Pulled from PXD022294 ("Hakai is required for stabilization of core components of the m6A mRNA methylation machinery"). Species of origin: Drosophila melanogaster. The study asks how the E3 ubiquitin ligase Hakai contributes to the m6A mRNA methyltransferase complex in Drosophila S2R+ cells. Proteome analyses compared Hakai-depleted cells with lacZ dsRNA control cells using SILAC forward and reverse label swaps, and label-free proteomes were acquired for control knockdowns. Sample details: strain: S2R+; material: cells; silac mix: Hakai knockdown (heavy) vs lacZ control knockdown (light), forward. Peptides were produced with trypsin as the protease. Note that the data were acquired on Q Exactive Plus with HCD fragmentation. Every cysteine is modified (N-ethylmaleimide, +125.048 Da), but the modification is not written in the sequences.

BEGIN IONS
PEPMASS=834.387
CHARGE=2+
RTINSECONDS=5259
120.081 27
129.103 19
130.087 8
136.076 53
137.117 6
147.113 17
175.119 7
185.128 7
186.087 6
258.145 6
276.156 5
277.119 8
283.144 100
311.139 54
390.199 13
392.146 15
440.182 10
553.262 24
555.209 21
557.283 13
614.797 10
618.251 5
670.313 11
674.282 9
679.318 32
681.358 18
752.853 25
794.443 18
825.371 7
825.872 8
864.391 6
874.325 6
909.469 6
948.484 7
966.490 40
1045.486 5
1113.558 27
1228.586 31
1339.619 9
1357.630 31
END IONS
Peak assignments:
* 147.11 = y1 +K
* 276.16 = y2 +E
* 390.20 = y3 +N
* 553.26 = y4 +Y
* 681.36 = y5 +K
* 794.44 = y6 +I
* 909.47 = y7 +D
* 966.49 = y8 +G
* 1113.56 = y9 +F
* 557.28 = y9 2+
* 1228.59 = y10 +D
* 614.80 = y10 2+
* 1357.63 = y11 +E
* 679.32 = y11 2+
* 752.85 = y12 2+ +F
* 311.14 = b2 +YF
* 440.18 = b3 +E
* 555.21 = b4 +D
* 874.33 = b7 +FGD
* 129.10 = y1-H2O
* 130.09 = y1-NH3
* 258.15 = y2-H2O
* 948.48 = y8-H2O
* 1339.62 = y11-H2O
* 670.31 = y11-H2O 2+
* 283.14 = a2
* 825.37 = parent-H2O 2+
* 825.87 = parent-NH3 2+
* 277.12 = internal FE
* 392.15 = internal FED
* 120.08 = F immonium
* 136.08 = Y immonium
Possible sequences:
1) YFEDFGDIKYNEK: 0.99
PTMs: none
Molecular formula: C78H106N16O25
Calculated mass: 1666.7515 Da
Explained intensity: 93%
Bond coverage: 12 of 12
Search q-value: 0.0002
Taxon: Drosophila melanogaster
Order not fixed by the main ion series: none